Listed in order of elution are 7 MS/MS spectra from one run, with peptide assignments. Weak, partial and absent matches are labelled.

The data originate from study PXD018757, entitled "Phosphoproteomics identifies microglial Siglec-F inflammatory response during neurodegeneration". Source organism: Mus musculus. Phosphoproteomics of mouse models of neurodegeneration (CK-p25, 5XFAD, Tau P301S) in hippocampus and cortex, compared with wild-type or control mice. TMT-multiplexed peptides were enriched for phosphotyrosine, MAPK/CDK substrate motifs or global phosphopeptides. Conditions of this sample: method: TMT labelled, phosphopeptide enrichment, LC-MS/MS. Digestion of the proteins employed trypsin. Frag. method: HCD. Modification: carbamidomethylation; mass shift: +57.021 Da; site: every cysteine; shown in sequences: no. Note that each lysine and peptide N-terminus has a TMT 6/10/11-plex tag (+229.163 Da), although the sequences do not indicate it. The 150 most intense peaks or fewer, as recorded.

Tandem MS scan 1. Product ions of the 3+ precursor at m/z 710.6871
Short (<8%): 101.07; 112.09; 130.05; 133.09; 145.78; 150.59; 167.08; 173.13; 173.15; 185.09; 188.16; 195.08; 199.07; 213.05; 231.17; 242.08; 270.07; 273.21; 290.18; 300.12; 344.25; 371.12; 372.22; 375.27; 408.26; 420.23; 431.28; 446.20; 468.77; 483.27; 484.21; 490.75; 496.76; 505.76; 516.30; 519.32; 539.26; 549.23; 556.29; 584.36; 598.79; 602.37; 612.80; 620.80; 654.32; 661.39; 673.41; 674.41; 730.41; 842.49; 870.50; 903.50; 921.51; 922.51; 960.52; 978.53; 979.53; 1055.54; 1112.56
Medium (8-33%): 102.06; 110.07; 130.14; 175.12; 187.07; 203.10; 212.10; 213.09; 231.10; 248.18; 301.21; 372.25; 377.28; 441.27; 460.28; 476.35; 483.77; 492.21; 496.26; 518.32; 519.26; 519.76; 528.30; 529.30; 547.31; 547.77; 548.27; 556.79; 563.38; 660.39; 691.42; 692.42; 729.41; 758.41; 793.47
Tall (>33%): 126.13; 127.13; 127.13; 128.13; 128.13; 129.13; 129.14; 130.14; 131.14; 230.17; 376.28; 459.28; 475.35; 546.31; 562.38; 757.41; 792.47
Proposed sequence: AASSPNLS[+79.9663]N[+0.9840]GETESVK (0.90)
Chemical formula: C80[13C]8H147N20[15N]2O36P | Monoisotopic mass: 2129.0295 Da | Explained intensity: 84% | Bonds covered: 13 of 15 | Order not shown by the fragments: P5-N6, S8-N9
Matched peaks: 102.06 Imm-E; 126.13 reporter; 127.13 reporter; 127.13 reporter; 128.13 reporter; 128.13 reporter; 129.13 reporter; 129.14 reporter; 130.14 reporter; 130.14 reporter; 131.14 reporter; 167.08 internal-SP-18; 185.09 internal-SP; 187.07 internal-GE; 203.10 internal-ET-28; 212.10 internal-PN; 213.09 internal-ET-18; 230.17 whole tag; 231.10 internal-ET; 231.17 whole tag isotope; 273.21 a1; 301.21 b1; 344.25 a2; 372.25 b2; 376.28 y1; 377.28 y1 isotope; 431.28 a3; 441.27 b3-18; 459.28 b3; 460.28 b3 isotope; 475.35 y2; 476.35 y2 isotope; 518.32 a4; 519.32 a4 isotope; 528.30 b4-18; 529.30 b4-18 isotope; 546.31 b4; 547.31 b4 isotope; 562.38 y3; 563.38 y3 isotope; 673.41 y4-18; 691.42 y4; 692.42 y4 isotope; 729.41 a6; 730.41 a6 isotope; 757.41 b6; 758.41 b6 isotope; 792.47 y5; 793.47 y5 isotope; 842.49 a7; 870.50 b7; 903.50 y6-18; 921.51 y6; 922.51 y6 isotope; 960.52 y7-18; 978.53 y7; 979.53 y7 isotope

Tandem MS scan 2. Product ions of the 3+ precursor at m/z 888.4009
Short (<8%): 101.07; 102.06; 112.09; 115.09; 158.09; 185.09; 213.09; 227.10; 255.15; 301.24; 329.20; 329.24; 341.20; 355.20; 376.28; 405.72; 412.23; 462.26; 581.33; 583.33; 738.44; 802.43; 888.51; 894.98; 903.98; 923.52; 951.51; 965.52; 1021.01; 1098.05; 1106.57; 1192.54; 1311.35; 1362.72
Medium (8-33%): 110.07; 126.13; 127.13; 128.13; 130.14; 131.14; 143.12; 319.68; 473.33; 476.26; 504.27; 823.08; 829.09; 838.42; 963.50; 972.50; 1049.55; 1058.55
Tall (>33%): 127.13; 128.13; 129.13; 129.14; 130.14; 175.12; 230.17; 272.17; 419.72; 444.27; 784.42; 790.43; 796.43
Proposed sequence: VDHGAEIITQS[+79.9663]PS[+79.9663]RSSVAS[+79.9663]PR (0.25) or VDHGAEIITQS[+79.9663]PSRS[+79.9663]SVAS[+79.9663]PR (0.20) or VDHGAEIITQS[+79.9663]PSRSS[+79.9663]VAS[+79.9663]PR (0.15) or VDHGAEIITQSPS[+79.9663]RS[+79.9663]SVAS[+79.9663]PR (0.10)
Matched peaks for the first candidate: 101.07 Imm-Q; 102.06 Imm-E; 110.07 Imm-H; 112.09 Imm-R-17; 126.13 reporter; 127.13 reporter; 127.13 reporter; 128.13 reporter; 128.13 reporter; 129.13 reporter; 129.14 reporter; 130.14 reporter; 130.14 reporter; 131.14 reporter; 158.09 y1-17; 175.12 y1; 230.17 whole tag; 255.15 y2-17; 272.17 y2; 301.24 a1; 319.68 b4^2; 329.24 b1; 341.20 y3-98; 355.20 b5^2; 412.23 y4-98; 419.72 b6^2; 444.27 b2; 476.26 b7^2; 581.33 b3; 583.33 b9^2; 838.42 b6; 923.52 a7; 951.51 b7; 1362.72 b11-98

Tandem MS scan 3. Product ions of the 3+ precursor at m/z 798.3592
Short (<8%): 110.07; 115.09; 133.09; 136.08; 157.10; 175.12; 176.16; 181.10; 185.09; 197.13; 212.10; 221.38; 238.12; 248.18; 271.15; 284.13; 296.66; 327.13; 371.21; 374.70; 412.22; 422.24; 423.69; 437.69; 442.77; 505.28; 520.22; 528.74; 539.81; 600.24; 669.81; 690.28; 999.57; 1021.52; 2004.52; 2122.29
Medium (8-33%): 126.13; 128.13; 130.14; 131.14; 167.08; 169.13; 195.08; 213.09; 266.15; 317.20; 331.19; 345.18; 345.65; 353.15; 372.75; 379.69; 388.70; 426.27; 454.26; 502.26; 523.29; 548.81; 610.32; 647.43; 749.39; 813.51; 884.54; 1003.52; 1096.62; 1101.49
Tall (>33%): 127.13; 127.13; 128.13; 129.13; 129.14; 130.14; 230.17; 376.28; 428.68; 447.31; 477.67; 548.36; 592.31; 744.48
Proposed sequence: SHSS[+79.9663]PS[+79.9663]LNPDAS[+79.9663]PVTAK (0.70) or SHS[+79.9663]S[+79.9663]PSLNPDAS[+79.9663]PVTAK (0.15) or SHS[+79.9663]SPS[+79.9663]LNPDAS[+79.9663]PVTAK (0.10)
Source protein: PH and SEC7 domain-containing protein 3 (Psd3, Q2PFD7)
Matched peaks for the first candidate: 110.07 Imm-H; 126.13 reporter; 127.13 reporter; 127.13 reporter; 128.13 reporter; 128.13 reporter; 129.13 reporter; 129.14 reporter; 130.14 reporter; 130.14 reporter; 131.14 reporter; 169.13 internal-PV-28; 185.09 internal-PD-28; 197.13 internal-PV; 212.10 internal-NP; 213.09 internal-PD; 230.17 whole tag; 271.15 b3^2; 284.13 internal-PDA; 317.20 b1; 327.13 internal-NPD; 345.65 b4-18^2; 372.75 y5^2; 376.28 y1; 426.27 a2; 437.69 b6-98^2; 442.77 y7-98^2; 447.31 y2; 454.26 b2; 477.67 b6-18^2; 523.29 b3-18; 548.36 y3; 548.81 y9-98^2; 600.24 b8^2; 610.32 b4-98; 647.43 y4; 690.28 b4-18; 744.48 y5; 813.51 y6-98; 884.54 y7-98; 999.57 y8-98; 1096.62 y9-98; 1101.49 b8-98

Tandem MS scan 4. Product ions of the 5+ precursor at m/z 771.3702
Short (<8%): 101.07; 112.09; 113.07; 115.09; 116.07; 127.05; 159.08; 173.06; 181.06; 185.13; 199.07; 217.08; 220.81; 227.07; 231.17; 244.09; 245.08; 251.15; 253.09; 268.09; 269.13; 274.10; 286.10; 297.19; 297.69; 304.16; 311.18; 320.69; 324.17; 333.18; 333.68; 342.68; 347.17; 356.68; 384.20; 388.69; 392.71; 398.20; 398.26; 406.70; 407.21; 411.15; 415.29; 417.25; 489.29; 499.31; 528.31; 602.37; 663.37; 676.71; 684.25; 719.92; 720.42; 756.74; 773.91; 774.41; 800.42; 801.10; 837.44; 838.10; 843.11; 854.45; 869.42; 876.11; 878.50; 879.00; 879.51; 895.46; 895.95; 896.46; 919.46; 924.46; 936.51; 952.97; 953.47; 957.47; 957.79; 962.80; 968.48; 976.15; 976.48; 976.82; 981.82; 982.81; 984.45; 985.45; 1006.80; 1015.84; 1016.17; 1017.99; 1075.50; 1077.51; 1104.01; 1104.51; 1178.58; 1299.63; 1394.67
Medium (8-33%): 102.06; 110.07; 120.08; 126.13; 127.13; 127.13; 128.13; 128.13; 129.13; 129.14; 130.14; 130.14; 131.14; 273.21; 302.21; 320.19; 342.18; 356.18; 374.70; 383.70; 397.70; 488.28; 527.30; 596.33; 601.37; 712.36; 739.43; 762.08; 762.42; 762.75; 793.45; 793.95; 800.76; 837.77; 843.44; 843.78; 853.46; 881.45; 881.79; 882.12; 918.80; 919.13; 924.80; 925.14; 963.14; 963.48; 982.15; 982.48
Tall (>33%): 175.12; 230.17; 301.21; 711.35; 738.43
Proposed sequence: APESDT[+79.9663]GDEDQDQERDAVFLKDN[+0.9840]HLAIER (0.90)
Chemical formula: C153[13C]8H253N42[15N]2O63P | Monoisotopic mass: 3851.7893 Da | Explained intensity: 67% | Bonds covered: 22 of 28 | Source protein: Erythrocyte membrane protein band 4.1 like 1 (Epb41l1, E9PV14) | Order not shown by the fragments: S4-T6, Q13-D16, A17-V18
Matched peaks: 101.07 Imm-Q; 102.06 Imm-E; 110.07 Imm-H; 112.09 Imm-R-17; 120.08 Imm-F; 126.13 reporter; 127.13 reporter; 127.13 reporter; 128.13 reporter; 128.13 reporter; 129.13 reporter; 129.14 reporter; 130.14 reporter; 130.14 reporter; 131.14 reporter; 173.06 internal-GD; 175.12 y1; 185.13 internal-LA; 199.07 internal-ES-18; 217.08 internal-ES; 227.07 internal-DE-18; 230.17 whole tag; 231.17 whole tag isotope; 244.09 internal-DQ; 245.08 internal-DE; 251.15 internal-HL; 253.09 internal-N[+0.9840]H; 273.21 a1; 301.21 b1; 302.21 b1 isotope; 304.16 y2; 398.26 b2; 417.25 y3; 488.28 y4; 489.29 y4 isotope; 499.31 a3; 527.30 b3; 528.31 b3 isotope; 596.33 b4-18; 601.37 y5; 602.37 y5 isotope; 663.37 y9^2; 711.35 b5-18; 712.36 b5-18 isotope; 719.92 y10^2; 720.42 y6-18; 738.43 y6; 739.43 y6 isotope; 762.08 y17^3; 762.42 y17^3 isotope; 762.75 y17^3 2nd isotope; 793.45 y11^2; 793.95 y11^2 isotope; 800.42 y18^3; 800.76 y18^3 isotope; 801.10 y18^3 2nd isotope; 843.11 y19^3; 843.44 y19^3 isotope; 843.78 y19^3 2nd isotope; 853.46 y7; 854.45 y7 isotope; 869.42 b7-98; 878.50 y13^2; 879.00 y13^2 isotope; 879.51 y13^2 2nd isotope; 881.45 y20^3; 881.79 y20^3 isotope; 882.12 y20^3 2nd isotope; 924.46 y21^3; 962.80 y22^3; 963.14 y22^3 isotope; 963.48 y22^3 2nd isotope; 968.48 y8; 981.82 y23^3; 984.45 b8-98; 985.45 b8-98 isotope

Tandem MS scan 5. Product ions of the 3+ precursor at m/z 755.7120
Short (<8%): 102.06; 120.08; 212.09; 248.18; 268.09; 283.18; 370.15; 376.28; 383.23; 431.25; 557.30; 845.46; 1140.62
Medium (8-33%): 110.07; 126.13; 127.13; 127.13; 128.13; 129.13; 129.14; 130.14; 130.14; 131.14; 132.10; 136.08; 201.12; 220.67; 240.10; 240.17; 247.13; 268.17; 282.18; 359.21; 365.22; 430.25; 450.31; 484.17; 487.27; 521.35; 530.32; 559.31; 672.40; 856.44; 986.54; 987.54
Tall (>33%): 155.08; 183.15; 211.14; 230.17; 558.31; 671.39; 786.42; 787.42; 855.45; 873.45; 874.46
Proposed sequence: EAGALDSLPGIPLATSS[+79.9663]EDL (0.40) or EAGALDSLPGIPLATS[+79.9663]SEDL (0.35) or EAGALDSLPGIPLAT[+79.9663]SSEDL (0.25)
Source protein: Galanin peptides (Gal, P47212)
Matched peaks for the first candidate: 102.06 Imm-E; 126.13 reporter; 127.13 reporter; 127.13 reporter; 128.13 reporter; 129.13 reporter; 129.14 reporter; 130.14 reporter; 130.14 reporter; 131.14 reporter; 132.10 y1; 155.08 internal-PG; 183.15 internal-LP-28; 201.12 internal-SL; 211.14 internal-LP; 230.17 whole tag; 247.13 y2; 268.17 internal-LPG; 282.18 internal-PLA; 283.18 internal-PLA isotope; 359.21 b1; 365.22 internal-PGIP; 383.23 internal-PLAT; 430.25 b2; 487.27 b3; 530.32 a4; 558.31 b4; 559.31 b4 isotope; 671.39 b5; 672.40 b5 isotope; 786.42 b6; 787.42 b6 isotope; 845.46 a7; 855.45 b7-18; 856.44 b7-18 isotope; 873.45 b7; 874.46 b7 isotope; 986.54 b8; 987.54 b8 isotope; 1140.62 b10

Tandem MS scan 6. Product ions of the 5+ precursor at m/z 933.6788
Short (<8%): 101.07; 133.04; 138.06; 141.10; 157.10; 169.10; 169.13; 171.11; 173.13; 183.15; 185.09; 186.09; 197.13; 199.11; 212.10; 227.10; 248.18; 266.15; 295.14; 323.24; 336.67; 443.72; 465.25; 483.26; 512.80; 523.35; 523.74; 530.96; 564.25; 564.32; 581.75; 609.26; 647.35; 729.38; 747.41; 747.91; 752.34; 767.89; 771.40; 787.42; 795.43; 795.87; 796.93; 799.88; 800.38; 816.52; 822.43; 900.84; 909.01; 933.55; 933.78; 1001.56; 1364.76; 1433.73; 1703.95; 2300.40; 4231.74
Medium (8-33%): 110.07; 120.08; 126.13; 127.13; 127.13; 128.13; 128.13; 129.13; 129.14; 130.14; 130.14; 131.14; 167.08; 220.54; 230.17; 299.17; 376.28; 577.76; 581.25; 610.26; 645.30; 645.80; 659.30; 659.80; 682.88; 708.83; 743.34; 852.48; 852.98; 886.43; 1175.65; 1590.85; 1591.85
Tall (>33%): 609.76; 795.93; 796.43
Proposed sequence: M[+15.9949]HSAVDCN[+0.9840]GVVSLVGGPS[+79.9663]ALTSPVGQLLPEGTTTETEIRK isolated at M+1 (0.90)
Chemical formula: C190[13C]8H331N50[15N]2O70PS2 | Monoisotopic mass: 4662.3328 Da | Explained intensity: 81% | Bonds covered: 17 of 39 | Source protein: Sodium channel protein type 2 subunit alpha (Scn2a, B1AWN6) | Order not shown by the fragments: M1-A4, L13-V24, G25-Q26, G31-E37, I38-R39
Matched peaks: 101.07 Imm-Q; 110.07 Imm-H; 126.13 reporter; 127.13 reporter; 127.13 reporter; 128.13 reporter; 128.13 reporter; 129.13 reporter; 129.14 reporter; 130.14 reporter; 130.14 reporter; 131.14 reporter; 133.04 Imm-C(cam); 157.10 internal-GV; 167.08 internal-SP-18; 169.13 internal-PV-28; 171.11 internal-AV; 185.09 internal-SP; 186.09 internal-GQ; 197.13 internal-PV; 199.11 internal-PE-28; 212.10 internal-GGP; 227.10 internal-PE; 230.17 whole tag; 299.17 internal-GQL; 323.24 y3^2; 336.67 b4^2; 376.28 y1; 443.72 b6^2; 523.74 b7^2; 530.96 y12^3; 581.25 b8^2; 581.75 b8^2 isotope; 609.76 b9^2; 610.26 b9^2 isotope; 659.30 b10^2; 659.80 b10^2 isotope; 682.88 y10^2; 708.83 b11^2; 743.34 b12-18^2; 747.41 y11^2; 747.91 y11^2 isotope; 752.34 b12^2; 771.40 b5; 787.42 y12-17^2; 795.93 y12^2; 796.43 y12^2 isotope; 796.93 y12^2 2nd isotope; 799.88 b13-18^2; 800.38 b13-18^2 isotope; 822.43 b6-64; 852.48 y13^2; 852.98 y13^2 isotope; 886.43 b6; 909.01 y14^2; 1001.56 y16^2; 1364.76 y10; 1590.85 y12; 1591.85 y12 isotope; 1703.95 y13

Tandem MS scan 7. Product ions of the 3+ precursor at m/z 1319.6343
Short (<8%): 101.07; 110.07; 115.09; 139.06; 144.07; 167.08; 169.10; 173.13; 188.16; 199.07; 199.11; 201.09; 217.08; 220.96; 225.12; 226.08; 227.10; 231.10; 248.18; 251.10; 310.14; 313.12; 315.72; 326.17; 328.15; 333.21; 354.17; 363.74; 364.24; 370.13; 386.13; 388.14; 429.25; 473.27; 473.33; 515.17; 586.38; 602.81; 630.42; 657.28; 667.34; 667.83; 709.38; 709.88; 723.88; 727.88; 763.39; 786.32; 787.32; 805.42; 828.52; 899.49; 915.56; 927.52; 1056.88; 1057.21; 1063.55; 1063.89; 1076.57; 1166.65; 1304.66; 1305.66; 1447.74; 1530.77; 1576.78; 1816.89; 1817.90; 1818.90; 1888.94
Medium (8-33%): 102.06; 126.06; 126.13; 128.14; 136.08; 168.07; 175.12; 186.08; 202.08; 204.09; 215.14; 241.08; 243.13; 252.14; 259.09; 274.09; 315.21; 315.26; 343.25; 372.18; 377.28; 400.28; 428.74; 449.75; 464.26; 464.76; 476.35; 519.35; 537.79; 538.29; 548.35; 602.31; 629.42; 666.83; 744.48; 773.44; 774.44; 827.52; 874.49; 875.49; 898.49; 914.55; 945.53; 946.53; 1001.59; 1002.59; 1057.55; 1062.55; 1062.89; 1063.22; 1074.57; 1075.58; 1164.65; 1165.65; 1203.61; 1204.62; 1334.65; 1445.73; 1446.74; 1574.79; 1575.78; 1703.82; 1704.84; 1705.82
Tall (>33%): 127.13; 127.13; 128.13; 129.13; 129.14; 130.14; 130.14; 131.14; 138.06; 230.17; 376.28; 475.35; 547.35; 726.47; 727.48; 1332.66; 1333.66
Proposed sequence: SSSTTDAPTSSSVMEIACAAGVCVPGEEATAERIER isolated at M+1 (0.55)
Matched peaks: 102.06 Imm-E; 126.13 reporter; 127.13 reporter; 127.13 reporter; 128.13 reporter; 128.14 reporter; 129.13 reporter; 129.14 reporter; 130.14 reporter; 130.14 reporter; 131.14 reporter; 175.12 y1; 428.74 y7-18^2; 429.25 y7-18^2 isotope; 464.26 y8-18^2; 464.76 y8-18^2 isotope; 473.27 y8^2; 537.79 y9^2; 538.29 y9^2 isotope; 602.31 y10^2; 602.81 y10^2 isotope; 773.44 y6; 774.44 y6 isotope; 874.49 y7; 875.49 y7 isotope; 927.52 y8-18; 945.53 y8; 946.53 y8 isotope; 1074.57 y9; 1075.58 y9 isotope; 1203.61 y10; 1204.62 y10 isotope; 1574.79 y30^2